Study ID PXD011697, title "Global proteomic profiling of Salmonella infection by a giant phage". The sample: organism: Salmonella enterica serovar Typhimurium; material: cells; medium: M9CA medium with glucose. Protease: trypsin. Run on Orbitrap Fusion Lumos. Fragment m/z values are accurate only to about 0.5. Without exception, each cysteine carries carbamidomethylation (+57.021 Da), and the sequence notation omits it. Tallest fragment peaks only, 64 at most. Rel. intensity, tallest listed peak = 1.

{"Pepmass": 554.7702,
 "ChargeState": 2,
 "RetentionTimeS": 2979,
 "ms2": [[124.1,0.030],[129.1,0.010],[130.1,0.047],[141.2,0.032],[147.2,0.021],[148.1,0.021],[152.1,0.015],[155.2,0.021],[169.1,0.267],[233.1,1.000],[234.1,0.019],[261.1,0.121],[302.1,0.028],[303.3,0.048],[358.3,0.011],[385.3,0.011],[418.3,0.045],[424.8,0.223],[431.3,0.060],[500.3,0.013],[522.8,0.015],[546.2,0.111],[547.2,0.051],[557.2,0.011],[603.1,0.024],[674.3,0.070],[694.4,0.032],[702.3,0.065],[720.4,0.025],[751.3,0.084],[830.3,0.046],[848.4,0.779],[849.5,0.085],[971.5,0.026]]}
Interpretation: M[Oxidation]IPGFEDGVK
Chance of being right: 99%
Elemental formula: C49H77N11O16S
Monoisotopic mass: 1107.5270 Da
Precursor mass error: -1.1 ppm
Backbone bonds with an ion: 6 of 9
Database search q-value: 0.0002
Order not fixed by the main ion series: M1-I2, F5-E6, G8-V9
Annotation: {"147.2": "y1", "303.3": "y3", "418.3": "y4", "694.4": "y6", "751.3": "y7", "848.4": "y8", "424.8": "y8++", "261.1": "b2", "358.3": "b3", "129.1": "y1-H2O", "130.1": "y1-NH3", "830.3": "y8-H2O", "674.3": "b6-NH3", "233.1": "a2", "849.5": "y8 13C"}